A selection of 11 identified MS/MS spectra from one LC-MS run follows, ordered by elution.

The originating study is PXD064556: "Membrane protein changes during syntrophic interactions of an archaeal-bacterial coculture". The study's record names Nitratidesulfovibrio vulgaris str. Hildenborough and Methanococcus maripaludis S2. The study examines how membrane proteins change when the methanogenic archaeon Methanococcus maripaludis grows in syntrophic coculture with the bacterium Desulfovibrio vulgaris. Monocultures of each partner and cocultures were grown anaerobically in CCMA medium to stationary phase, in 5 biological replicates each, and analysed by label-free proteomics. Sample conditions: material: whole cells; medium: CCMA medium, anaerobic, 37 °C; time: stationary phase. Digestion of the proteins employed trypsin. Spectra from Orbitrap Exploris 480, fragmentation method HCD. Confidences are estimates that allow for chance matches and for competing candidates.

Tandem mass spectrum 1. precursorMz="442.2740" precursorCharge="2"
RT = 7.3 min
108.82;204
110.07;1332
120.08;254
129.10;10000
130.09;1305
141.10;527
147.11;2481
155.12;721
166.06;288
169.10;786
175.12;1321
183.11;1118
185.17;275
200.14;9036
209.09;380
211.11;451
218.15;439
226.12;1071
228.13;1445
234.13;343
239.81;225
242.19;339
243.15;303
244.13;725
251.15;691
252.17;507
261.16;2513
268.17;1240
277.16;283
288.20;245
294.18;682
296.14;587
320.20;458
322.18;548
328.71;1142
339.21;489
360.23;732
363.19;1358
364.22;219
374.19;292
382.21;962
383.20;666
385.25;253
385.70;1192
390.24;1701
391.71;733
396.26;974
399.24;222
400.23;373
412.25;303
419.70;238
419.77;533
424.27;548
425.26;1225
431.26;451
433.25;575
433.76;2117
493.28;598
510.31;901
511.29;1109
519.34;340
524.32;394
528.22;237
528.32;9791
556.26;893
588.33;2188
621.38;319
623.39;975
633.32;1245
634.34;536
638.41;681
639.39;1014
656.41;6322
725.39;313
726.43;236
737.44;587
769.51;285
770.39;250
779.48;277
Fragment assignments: y1 = 147.11; y2 = 261.16; y3 = 360.23; y4 = 431.26; y5 = 528.32; y6 = 656.41; y6(2+) = 328.71; y7 = 769.51; y7(2+) = 385.25; b2 = 228.13; b5 = 524.32; b6 = 623.39; b7 = 737.44; y1-H2O = 129.10; y1-NH3 = 130.09; y2-NH3 = 244.13; y5-NH3 = 511.29; y6-NH3 = 639.39; y6-NH3(2+) = 320.20; b2-NH3 = 211.11; b3-NH3 = 339.21; a2 = 200.14; p-NH3(2+) = 433.76; internal PA-CO = 141.10; internal PA = 169.10; internal IK = 242.19; internal PAV = 268.17; internal PAVN = 382.21; internal KPAV = 396.26
Potential peptides: {"NIKPAVNK": "99%"}
Chemical formula: C39H70N12O11
Share of listed intensity explained: 66%
Protein match: Formylmethanofuran dehydrogenase, subunit A (fmdA, Q6LZW4)
Precursor neutral mass: 882.533 Da

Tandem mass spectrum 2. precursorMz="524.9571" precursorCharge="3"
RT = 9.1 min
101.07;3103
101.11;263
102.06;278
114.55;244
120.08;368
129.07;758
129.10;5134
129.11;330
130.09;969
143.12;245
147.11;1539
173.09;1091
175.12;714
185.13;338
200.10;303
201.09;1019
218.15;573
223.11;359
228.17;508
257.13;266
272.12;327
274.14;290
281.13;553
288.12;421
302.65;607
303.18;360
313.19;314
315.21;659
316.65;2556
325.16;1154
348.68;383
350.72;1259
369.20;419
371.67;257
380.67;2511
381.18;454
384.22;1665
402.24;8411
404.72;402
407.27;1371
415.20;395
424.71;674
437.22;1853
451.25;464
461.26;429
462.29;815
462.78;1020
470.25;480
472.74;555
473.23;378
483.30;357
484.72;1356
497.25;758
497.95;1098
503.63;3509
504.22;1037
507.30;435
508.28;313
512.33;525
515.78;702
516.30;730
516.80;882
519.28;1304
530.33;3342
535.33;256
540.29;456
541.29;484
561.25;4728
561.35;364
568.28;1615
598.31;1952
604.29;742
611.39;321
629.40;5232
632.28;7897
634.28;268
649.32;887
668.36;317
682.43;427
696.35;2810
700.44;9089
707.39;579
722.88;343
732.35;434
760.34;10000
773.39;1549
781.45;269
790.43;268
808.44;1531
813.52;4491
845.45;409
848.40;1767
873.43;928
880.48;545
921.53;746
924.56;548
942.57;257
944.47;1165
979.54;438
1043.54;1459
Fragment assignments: y1 = 147.11; y2 = 218.15; y4 = 402.24; y5 = 530.33; y6 = 629.40; y6(2+) = 315.21; y7 = 700.44; y7(2+) = 350.72; y8 = 813.52; y8(2+) = 407.27; y11(2+) = 535.33; b4 = 504.22; b5 = 561.25; b5(2+) = 281.13; b6 = 632.28; b6(2+) = 316.65; b7 = 760.34; b7(2+) = 380.67; b8 = 873.43; b8(2+) = 437.22; b9 = 944.47; b9(2+) = 472.74; b10 = 1043.54; y1-H2O = 129.10; y1-NH3 = 130.09; y4-H2O = 384.22; y5-H2O = 512.33; y6-H2O = 611.39; y7-H2O = 682.43; y9-NH3 = 924.56; y9-H2O(2+) = 462.29; y9-NH3(2+) = 462.78; b5-CH4SO = 497.25; b5-H2O(2+) = 272.12; b6-CH4SO = 568.28; b7-CH4SO = 696.35; b7-H2O(2+) = 371.67; b10-CH4SO = 979.54; a1 = 129.11; a6 = 604.29; a7 = 732.35; p-CH4SO(3+) = 503.63; p-NH3(3+) = 519.28; internal GA = 129.07; internal AE-CO = 173.09; internal LA = 185.13; internal AQ = 200.10; internal AE = 201.09; internal VK = 228.17; internal AQL = 313.19; imm. Q = 101.07; imm. K = 101.11; imm. E = 102.06
Potential peptides: {"RM(ox)AEGAQLAVKPSAK": "99%"}
Chemical formula: C66H117N21O21S
Share of listed intensity explained: 78%
Protein match: 5,10-methylenetetrahydromethanopterin reductase (mer, Q6M159)
Precursor neutral mass: 1571.849 Da

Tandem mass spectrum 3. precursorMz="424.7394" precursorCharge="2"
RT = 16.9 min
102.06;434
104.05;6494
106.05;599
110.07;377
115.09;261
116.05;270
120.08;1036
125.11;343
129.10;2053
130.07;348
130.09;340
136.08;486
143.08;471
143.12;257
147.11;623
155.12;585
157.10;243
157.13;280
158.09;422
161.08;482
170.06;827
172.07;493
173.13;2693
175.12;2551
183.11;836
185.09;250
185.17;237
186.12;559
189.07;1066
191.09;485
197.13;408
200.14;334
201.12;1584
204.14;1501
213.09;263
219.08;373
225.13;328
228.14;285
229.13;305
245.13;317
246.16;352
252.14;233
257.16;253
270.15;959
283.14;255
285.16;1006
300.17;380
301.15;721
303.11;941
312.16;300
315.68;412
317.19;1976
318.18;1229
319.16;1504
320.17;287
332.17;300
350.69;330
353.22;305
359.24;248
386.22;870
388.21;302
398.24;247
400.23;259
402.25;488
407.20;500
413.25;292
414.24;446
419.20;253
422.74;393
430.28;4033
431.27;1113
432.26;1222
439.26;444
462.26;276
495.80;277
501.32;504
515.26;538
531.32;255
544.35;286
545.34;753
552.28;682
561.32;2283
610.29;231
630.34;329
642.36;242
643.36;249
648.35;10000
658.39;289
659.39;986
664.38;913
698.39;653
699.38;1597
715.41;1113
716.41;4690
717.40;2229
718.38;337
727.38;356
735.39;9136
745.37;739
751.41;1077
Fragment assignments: y1 = 175.12; y2 = 246.16; y3 = 317.19; y4 = 430.28; y5 = 561.32; y6 = 648.35; y7 = 735.39; b2 = 201.12; b4 = 419.20; y1-NH3 = 158.09; y2-NH3 = 229.13; y3-NH3 = 300.17; y4-NH3 = 413.25; y6-H2O = 630.34; y6-H2O(2+) = 315.68; b2-H2O = 183.11; b3-H2O = 270.15; a2 = 173.13; internal AA-CO = 115.09; internal AA = 143.08; internal SM-CO = 191.09; internal SM = 219.08; internal SML = 332.17; imm. M = 104.05
Potential peptides: {"LSSMLAAR": "99%"}
Chemical formula: C35H65N11O11S
Share of listed intensity explained: 49%
Protein match: Glycosyl transferase, group 1 family protein (DVU_0280, Q72FD4)
Precursor neutral mass: 847.464 Da

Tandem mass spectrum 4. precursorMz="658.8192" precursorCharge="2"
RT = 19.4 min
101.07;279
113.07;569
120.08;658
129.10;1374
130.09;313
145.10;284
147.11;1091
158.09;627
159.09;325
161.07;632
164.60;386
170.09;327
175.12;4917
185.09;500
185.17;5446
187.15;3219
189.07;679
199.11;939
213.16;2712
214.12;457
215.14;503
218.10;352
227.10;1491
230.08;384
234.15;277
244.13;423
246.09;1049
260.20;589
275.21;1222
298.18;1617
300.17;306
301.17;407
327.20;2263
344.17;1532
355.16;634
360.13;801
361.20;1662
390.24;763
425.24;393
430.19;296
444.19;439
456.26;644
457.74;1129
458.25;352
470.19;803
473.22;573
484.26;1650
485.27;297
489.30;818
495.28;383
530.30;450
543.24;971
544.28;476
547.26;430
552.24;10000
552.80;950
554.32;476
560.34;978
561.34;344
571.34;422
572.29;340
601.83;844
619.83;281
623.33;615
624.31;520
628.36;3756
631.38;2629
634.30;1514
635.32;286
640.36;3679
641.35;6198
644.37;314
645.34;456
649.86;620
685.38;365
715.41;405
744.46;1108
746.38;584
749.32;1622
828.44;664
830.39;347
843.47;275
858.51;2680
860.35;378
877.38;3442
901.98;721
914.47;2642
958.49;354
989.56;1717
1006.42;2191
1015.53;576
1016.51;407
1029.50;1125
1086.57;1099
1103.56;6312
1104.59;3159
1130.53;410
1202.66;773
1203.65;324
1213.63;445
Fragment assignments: y1 = 175.12; y5 = 530.30; y6 = 645.34; y7 = 746.38; y9 = 914.47; y9(2+) = 457.74; y10 = 1029.50; b2 = 189.07; y1-NH3 = 158.09; y4-NH3 = 456.26; a2 = 161.07; imm. Q = 101.07
Potential peptides: {"GMVDPATDGQGLR": "90%"}
Chemical formula: C53H89N17O20S
Share of listed intensity explained: 12%
Protein match: DUF748 domain-containing protein (DVU_0961, Q72DG8)
Precursor neutral mass: 1315.624 Da
Likely interfering peptide: TLPEQDSGEWR/2 at m/z 659.31, with b2 = 215.14; y2 = 361.20; y4 = 547.26; y6 = 749.32; y7 = 877.38; y8 = 1006.42

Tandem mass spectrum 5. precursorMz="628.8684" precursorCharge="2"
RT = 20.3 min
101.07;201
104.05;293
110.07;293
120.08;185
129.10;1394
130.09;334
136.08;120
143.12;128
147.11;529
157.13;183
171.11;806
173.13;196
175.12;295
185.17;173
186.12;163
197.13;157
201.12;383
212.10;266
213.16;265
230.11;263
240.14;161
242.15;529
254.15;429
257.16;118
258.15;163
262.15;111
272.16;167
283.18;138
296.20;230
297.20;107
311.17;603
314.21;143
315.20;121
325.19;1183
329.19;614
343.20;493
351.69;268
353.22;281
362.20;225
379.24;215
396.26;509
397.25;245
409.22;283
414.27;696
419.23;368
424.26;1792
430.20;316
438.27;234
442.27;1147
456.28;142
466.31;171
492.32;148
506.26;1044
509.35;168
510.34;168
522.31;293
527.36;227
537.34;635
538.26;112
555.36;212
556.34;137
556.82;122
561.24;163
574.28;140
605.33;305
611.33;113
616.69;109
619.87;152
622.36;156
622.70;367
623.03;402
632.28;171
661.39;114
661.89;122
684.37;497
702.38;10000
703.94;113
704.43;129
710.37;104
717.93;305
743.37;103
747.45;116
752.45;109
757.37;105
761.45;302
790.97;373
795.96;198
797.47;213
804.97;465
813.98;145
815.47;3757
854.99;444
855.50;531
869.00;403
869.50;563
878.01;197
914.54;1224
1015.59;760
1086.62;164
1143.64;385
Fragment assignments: y1 = 147.11; y4 = 362.20; y5 = 419.23; y6 = 506.26; y7 = 605.33; y8 = 702.38; y8(2+) = 351.69; y9 = 815.47; y10 = 914.54; y11 = 1015.59; y12 = 1086.62; y13 = 1143.64; b2 = 171.11; b3 = 242.15; b4 = 343.20; b5 = 442.27; b6 = 555.36; y1-H2O = 129.10; y1-NH3 = 130.09; y8-H2O = 684.37; b4-H2O = 325.19; b5-H2O = 424.26; b6-H2O = 537.34; a2 = 143.12; a4 = 315.20; a5 = 414.27; a6 = 527.36; internal TV-CO = 173.13; internal VI-CO = 185.17; internal PV = 197.13; internal TV = 201.12; internal GAT-H2O = 212.10; internal VI = 213.16; internal GAT = 230.11; internal ATV-H2O = 254.15; internal ATV = 272.16; internal TVI-H2O = 296.20; internal TVI = 314.21; internal IPVS = 397.25
Potential peptides: {"LGATVIPVSGGGTK": "99%"}
Chemical formula: C55H97N15O18
Share of listed intensity explained: 70%
Protein match: Phenylacetate-coenzyme A ligase (paaK-2, Q72BM0)
Precursor neutral mass: 1255.722 Da

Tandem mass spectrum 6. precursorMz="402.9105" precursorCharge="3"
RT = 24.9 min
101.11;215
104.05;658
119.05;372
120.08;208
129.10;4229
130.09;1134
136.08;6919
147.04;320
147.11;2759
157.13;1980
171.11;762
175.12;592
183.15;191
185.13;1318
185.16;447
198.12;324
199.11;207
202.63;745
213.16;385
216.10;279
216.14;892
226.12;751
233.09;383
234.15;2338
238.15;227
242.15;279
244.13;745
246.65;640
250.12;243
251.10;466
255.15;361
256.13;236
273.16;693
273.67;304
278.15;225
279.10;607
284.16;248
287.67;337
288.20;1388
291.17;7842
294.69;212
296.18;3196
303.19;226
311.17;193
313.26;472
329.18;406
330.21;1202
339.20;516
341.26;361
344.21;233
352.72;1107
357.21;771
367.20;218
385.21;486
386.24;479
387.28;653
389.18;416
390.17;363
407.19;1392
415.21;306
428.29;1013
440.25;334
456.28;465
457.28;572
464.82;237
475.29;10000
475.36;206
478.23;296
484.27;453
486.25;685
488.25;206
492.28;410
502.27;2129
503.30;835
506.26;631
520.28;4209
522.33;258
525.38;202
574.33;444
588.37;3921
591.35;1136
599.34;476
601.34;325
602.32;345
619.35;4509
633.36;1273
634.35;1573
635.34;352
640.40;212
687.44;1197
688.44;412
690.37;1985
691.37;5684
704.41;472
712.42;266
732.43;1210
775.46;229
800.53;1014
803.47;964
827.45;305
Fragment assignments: y1 = 147.11; y2 = 234.15; y3 = 291.17; y4(2+) = 202.63; y5 = 475.29; y5(2+) = 238.15; y6 = 588.37; y6(2+) = 294.69; y7 = 687.44; y8 = 800.53; y9(2+) = 464.82; y10(2+) = 522.33; b2 = 279.10; b3 = 407.19; b4 = 520.28; b5 = 619.35; b6 = 732.43; b7 = 803.47; y1-H2O = 129.10; y1-NH3 = 130.09; y2-H2O = 216.14; y3-H2O = 273.16; y4-H2O = 386.24; y5-H2O = 457.28; b3-H2O = 389.18; b3-NH3 = 390.17; b4-H2O = 502.27; b5-H2O = 601.34; b5-NH3 = 602.32; a2 = 251.10; a4 = 492.28; internal LA-CO = 157.13; internal LG = 171.11; internal LA = 185.13; internal LV-CO = 185.16; internal LV = 213.16; internal ALG = 242.15; internal DK = 244.13; internal ALGS = 329.18; internal KLV = 341.26; internal DKL = 357.21; internal DKLV = 456.28; imm. K = 101.11; imm. Y = 136.08
Potential peptides: {"YDKLVLALGSK": "99%"}
Chemical formula: C56H95N13O16
Share of listed intensity explained: 66%
Protein match: Pyridine nucleotide-disulfide oxidoreductase (DVU_3212, Q726E1)
Precursor neutral mass: 1205.710 Da

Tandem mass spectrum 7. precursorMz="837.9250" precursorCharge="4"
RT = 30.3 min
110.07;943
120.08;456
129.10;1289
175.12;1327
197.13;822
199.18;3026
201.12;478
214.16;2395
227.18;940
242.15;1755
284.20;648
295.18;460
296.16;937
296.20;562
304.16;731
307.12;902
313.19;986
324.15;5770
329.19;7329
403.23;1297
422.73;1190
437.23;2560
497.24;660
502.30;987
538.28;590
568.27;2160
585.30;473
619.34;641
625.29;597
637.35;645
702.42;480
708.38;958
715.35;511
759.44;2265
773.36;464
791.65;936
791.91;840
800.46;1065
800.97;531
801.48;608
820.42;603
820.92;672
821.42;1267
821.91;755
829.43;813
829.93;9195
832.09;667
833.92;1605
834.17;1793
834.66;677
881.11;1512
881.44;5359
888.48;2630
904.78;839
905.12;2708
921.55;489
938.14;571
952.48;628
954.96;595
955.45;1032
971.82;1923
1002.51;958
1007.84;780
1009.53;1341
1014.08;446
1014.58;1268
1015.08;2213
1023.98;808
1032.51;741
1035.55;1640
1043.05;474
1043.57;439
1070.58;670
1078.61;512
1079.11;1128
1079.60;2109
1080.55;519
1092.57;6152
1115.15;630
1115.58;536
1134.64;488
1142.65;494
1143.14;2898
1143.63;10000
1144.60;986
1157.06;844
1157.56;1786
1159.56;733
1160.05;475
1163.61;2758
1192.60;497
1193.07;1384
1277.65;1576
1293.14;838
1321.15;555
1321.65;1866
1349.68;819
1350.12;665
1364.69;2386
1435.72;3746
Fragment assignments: y1 = 175.12; y3 = 329.19; y7(2+) = 422.73; y17(2+) = 954.96; y25(2+) = 1321.15; y25(3+) = 881.11; y26(3+) = 904.78; b2 = 324.15; b3 = 437.23; b4 = 538.28; b5 = 637.35; b6 = 708.38; b5-H2O = 619.34; imm. H = 110.07; y17(2+) iso1 = 955.45
Potential peptides: {"WHITVAPGAVSAIHHEVDATAPEDMRLDPGR": "90%"}
Chemical formula: C146H226N44O45S
Share of listed intensity explained: 18%
Protein match: DUF4139 domain-containing protein (DVU_0631, Q72EE7)
Precursor neutral mass: 3347.671 Da

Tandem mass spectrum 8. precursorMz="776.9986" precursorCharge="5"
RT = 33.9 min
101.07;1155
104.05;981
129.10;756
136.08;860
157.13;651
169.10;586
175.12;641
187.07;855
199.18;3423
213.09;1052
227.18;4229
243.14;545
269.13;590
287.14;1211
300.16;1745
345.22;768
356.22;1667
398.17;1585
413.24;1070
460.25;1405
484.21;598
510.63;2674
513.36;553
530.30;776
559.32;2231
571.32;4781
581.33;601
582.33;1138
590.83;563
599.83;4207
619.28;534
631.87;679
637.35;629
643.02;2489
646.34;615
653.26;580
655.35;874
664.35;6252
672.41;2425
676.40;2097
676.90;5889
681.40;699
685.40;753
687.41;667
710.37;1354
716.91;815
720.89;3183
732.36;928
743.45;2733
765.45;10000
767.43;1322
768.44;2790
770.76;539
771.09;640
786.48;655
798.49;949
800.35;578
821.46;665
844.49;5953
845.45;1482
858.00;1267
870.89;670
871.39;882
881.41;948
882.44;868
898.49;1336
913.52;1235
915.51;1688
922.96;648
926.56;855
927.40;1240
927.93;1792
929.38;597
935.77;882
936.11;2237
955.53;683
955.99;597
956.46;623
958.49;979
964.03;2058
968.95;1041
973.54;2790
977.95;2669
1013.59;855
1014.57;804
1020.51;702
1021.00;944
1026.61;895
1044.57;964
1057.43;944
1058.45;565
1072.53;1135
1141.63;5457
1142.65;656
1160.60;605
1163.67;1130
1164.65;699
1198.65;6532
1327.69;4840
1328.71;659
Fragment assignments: y4 = 513.36; y6 = 685.40; y7 = 798.49; y8 = 913.52; y9 = 1026.61; y10 = 1163.67; y10(2+) = 582.33; y11(2+) = 631.87; y12(2+) = 681.40; y13(2+) = 716.91; y14(2+) = 765.45; y14(3+) = 510.63; y16(2+) = 858.00; y17(2+) = 915.51; y18(2+) = 964.03; y18(3+) = 643.02; y19(2+) = 1014.57; y25(3+) = 898.49; b5 = 653.26; b6 = 800.35; b7 = 929.38; b8 = 1057.43; b14(2+) = 870.89; b16(2+) = 977.95; y1-H2O = 129.10; y12-H2O(2+) = 672.41; y18-NH3(2+) = 955.53; b16-H2O(2+) = 968.95; internal PDGQ = 398.17; imm. Q = 101.07; imm. M = 104.05; imm. Y = 136.08
Potential peptides: {"YPNYDFEQMPMRPALTPDGQPAVVHLDIGDRPLK": "90%"}
Chemical formula: C174H266N46O51S2
Share of listed intensity explained: 29%
Protein match: glycogen phosphorylase (DVU_2349, Q729K1)
Precursor neutral mass: 3879.957 Da
Likely interfering peptide: ILEGPAETAIVDAVR/2 at m/z 777.44, with y1 = 175.12; b2 = 227.18; b3 = 356.22; b4 = 413.24; y4 = 460.25; y5 = 559.32; b6 = 581.33; b7 = 710.37; y7 = 743.45; y8 = 844.49; y9 = 973.54; y10 = 1044.57; y11 = 1141.63; y12 = 1198.65; y13 = 1327.69

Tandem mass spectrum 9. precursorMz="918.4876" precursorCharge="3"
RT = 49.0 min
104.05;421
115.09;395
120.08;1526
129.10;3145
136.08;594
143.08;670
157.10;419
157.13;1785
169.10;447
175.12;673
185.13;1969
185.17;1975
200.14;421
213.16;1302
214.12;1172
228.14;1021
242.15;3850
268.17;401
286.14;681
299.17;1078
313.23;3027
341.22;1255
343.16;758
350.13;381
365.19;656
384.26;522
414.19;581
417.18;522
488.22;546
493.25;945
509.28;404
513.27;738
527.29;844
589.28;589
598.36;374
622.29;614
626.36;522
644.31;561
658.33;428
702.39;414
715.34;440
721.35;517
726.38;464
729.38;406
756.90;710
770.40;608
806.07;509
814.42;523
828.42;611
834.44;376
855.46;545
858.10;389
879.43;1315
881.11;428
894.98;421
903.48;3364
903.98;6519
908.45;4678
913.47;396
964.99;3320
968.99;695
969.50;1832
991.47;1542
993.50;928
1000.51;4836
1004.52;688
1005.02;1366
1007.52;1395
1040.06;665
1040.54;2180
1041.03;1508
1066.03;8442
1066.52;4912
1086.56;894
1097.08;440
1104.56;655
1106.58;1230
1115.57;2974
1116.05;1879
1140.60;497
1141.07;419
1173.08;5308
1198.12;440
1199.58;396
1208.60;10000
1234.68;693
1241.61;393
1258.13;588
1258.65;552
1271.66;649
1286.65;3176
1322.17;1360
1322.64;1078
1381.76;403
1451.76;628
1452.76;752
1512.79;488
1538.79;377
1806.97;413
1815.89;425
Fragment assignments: y1 = 175.12; y5 = 589.28; y9 = 991.47; y10 = 1104.56; y11 = 1241.61; y13 = 1451.76; y13(2+) = 726.38; y14 = 1538.79; y17(2+) = 903.48; y18(2+) = 968.99; y19(2+) = 1004.52; b2 = 213.16; y5-H2O(2+) = 286.14; y10-H2O = 1086.56; y17-NH3(2+) = 894.98; a2 = 185.17; imm. M = 104.05; imm. F = 120.08; y17(2+) iso1 = 903.98; y19(2+) iso1 = 1005.02; y13 iso1 = 1452.76
Potential peptides: {"LVFDSLAAMPGLSPLHIGTLMGPMER": "90%"}
Chemical formula: C123H201N31O34S3
Share of listed intensity explained: 19%
Protein match: Lipoprotein, putative (DVU_1758, Q72B78)
Precursor neutral mass: 2752.441 Da
Likely interfering peptide: IAGVADVMALGMDMFKVKSAVEGASMK/3 at m/z 919.47, with b2 = 185.13; b3 = 242.15; b4 = 341.22; y3 = 365.19; y5 = 493.25; b6 = 527.29; y6 = 622.29; y9 = 879.43; y10 = 1007.52; y11 = 1106.58; y12 = 1234.68; y13 = 1381.76; y14 = 1512.79; y17 = 1815.89

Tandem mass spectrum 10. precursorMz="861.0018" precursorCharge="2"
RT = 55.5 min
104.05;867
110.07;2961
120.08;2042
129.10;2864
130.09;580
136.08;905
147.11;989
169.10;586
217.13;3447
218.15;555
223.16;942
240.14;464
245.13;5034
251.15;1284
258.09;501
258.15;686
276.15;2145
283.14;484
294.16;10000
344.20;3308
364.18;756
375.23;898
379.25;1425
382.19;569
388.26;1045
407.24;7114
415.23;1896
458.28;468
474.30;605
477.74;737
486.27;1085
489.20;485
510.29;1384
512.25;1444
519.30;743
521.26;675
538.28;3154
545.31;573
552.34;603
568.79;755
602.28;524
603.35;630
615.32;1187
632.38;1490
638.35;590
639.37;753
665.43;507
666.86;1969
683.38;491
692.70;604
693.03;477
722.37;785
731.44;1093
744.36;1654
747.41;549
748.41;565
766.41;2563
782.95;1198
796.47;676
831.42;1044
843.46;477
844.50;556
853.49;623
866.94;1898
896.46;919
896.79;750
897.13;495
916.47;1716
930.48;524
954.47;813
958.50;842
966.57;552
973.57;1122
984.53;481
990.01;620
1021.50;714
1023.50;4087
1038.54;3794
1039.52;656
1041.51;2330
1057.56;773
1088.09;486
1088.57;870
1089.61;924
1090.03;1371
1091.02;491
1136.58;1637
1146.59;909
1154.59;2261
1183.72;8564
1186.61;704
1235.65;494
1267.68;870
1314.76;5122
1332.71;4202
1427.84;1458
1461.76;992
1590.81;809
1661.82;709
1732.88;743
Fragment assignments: y1 = 147.11; y2 = 218.15; y4 = 388.26; y5 = 519.30; y6 = 632.38; y7 = 747.41; y11 = 1183.72; y12 = 1314.76; y13 = 1427.84; y14(2+) = 782.95; b3 = 294.16; b4 = 407.24; b5 = 538.28; b10 = 1089.61; b10(2+) = 545.31; y1-NH3 = 130.09; y8-NH3 = 843.46; b3-H2O = 276.15; a2 = 129.10; a4 = 379.25; a5 = 510.29; internal HIM = 382.19; internal PILLD = 552.34; imm. M = 104.05; imm. H = 110.07
Potential peptides: {"GVHIMPILLDLMGLAK": "99%"}
Chemical formula: C79H137N19O19S2
Share of listed intensity explained: 40%
Protein match: 2,3-bisphosphoglycerate-independent phosphoglycerate mutase (apgM, Q6LXB3)
Precursor neutral mass: 1719.989 Da
Likely interfering peptide: APILDGAQMGSLLVPFVAAEEPFDEIKEVVEK/4 at m/z 861.21, with b2 = 169.10; y3 = 375.23; y4 = 474.30; b7 = 638.35; y6 = 731.44; b8 = 766.41; b10 = 954.47; y8 = 973.57; b11 = 1041.51; b12 = 1154.59; b13 = 1267.68; y11 = 1332.71; y12 = 1461.76; y13 = 1590.81; y15 = 1732.88

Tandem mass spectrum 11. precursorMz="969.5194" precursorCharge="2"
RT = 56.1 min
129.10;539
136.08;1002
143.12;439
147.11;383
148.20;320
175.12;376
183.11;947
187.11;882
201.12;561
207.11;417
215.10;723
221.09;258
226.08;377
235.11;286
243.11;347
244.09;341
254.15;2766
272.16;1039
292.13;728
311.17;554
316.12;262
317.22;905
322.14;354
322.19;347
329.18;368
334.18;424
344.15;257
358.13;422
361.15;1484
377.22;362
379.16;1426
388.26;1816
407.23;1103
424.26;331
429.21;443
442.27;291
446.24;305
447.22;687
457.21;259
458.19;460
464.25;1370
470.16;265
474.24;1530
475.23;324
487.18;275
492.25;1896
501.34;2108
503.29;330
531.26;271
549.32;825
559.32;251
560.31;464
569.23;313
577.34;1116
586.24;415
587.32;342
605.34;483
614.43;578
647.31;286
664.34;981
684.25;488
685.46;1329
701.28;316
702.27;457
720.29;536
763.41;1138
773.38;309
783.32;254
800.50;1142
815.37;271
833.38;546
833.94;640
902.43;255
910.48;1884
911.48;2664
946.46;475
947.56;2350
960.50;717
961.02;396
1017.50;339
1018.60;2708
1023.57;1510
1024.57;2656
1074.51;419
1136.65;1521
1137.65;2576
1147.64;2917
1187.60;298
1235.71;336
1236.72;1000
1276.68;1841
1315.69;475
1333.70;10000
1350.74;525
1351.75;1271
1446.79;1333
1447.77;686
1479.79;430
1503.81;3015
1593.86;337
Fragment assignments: y1 = 147.11; y3 = 317.22; y4 = 388.26; y5 = 501.34; y6 = 614.43; y7 = 685.46; y8 = 800.50; y9 = 947.56; y10 = 1018.60; y11 = 1147.64; y12 = 1276.68; y13 = 1333.70; y14 = 1446.79; y15 = 1503.81; y16(2+) = 833.94; b2 = 201.12; b3 = 272.16; b5 = 492.25; b6 = 605.34; y1-H2O = 129.10; y13-H2O = 1315.69; b2-H2O = 183.11; b3-H2O = 254.15; b5-H2O = 474.24; b6-H2O = 587.32; b9-H2O = 902.43; a5 = 464.25; a6 = 577.34; internal AY-CO = 207.11; internal YG = 221.09; internal AY = 235.11; internal AYG = 292.13; internal GEE = 316.12; internal SAY = 322.14; internal YGI = 334.18; internal SAYG = 379.16; imm. Y = 136.08
Potential peptides: {"LSAYGIGEEAFDAIIAGLK": "99%"}
Chemical formula: C89H140N20O28
Share of listed intensity explained: 56%
Protein match: Alcohol dehydrogenase, iron-containing (DVU_2201, Q729Z6)
Precursor neutral mass: 1937.024 Da
Likely interfering peptide: DVENQDVLLFVDNIFR/2 at m/z 968.51, with y1 = 175.12; b2 = 215.10; y2 = 322.19; b3 = 344.15; b4 = 458.19; y5 = 664.34; b6 = 701.28; y6 = 763.41; y7 = 910.48; y8 = 1023.57; y9 = 1136.65; y11 = 1350.74